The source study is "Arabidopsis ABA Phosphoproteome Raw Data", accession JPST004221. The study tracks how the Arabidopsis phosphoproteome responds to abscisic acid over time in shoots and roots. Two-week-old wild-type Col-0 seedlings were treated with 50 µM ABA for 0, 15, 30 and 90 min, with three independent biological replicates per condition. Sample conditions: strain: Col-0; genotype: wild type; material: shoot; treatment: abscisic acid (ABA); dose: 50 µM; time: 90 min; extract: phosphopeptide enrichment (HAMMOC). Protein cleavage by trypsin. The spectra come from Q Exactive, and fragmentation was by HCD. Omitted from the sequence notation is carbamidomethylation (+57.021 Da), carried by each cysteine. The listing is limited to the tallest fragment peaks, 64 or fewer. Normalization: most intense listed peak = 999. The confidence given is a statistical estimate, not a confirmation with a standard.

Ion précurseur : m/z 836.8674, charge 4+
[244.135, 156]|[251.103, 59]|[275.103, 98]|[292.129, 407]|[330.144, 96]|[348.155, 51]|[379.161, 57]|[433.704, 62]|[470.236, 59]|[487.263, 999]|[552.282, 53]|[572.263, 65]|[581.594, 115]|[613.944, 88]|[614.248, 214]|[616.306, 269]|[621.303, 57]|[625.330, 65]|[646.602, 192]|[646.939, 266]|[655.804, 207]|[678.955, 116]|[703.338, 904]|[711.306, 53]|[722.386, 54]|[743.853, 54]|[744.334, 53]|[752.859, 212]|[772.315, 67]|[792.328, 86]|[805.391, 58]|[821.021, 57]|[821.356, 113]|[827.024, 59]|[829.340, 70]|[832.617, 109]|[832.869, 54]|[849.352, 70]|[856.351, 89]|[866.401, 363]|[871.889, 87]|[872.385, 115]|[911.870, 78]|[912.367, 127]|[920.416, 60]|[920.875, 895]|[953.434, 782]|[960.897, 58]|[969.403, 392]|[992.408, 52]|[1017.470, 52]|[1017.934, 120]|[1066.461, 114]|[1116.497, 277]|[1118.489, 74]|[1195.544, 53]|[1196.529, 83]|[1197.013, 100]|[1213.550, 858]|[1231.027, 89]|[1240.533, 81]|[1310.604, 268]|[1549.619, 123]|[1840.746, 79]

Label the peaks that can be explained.
y4 = 487.263, y4++ = 244.135, y5 = 616.306, y6 = 703.338, y7 = 866.401, y7++ = 433.704, y8 = 953.434, y9 = 1116.497, y10 = 1213.550, y11 = 1310.604, y11++ = 655.804, y13++ = 752.859, b2 = 292.129, b3 = 379.161, b6 = 772.315, b7 = 829.340, b8 = 992.408, b14++ = 856.351, b15 = 1840.746, b15++ = 920.875, b16++ = 969.403, b17++ = 1017.934, b18++ = 1066.461, y4-NH3 = 470.236, y10-H2O = 1195.544, y13-H2O++ = 743.853, b2-NH3 = 275.103, b15-H3PO4++ = 871.889, b15-H2O++ = 911.870, b15-NH3++ = 912.367, b16-H3PO4++ = 920.416, b16-NH3++ = 960.897, b18-H3PO4++ = 1017.470, b21-H2O++ = 1231.027, prec-NH3++++ = 832.617, internal YS = 251.103, internal PYS-H2O = 330.144, internal PYS = 348.155, internal PPPPY = 552.282, internal PIREE = 625.330, internal PIREEP = 722.386, prec-NH3++++ isotope = 832.869, b15-H3PO4++ isotope = 872.385

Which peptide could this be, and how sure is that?
YQSTYEGYGS(ph)PIREEPPPPYSYSEPQSR (98%)

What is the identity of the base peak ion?
m/z 487.263 is labelled y4, which refers to the last 4 residues (PQSR), charge 1+.

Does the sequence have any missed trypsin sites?
The sequence shows 1: after R13.

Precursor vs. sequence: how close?
Calculation gives m/z 836.8659, hence an error of +1.7 ppm.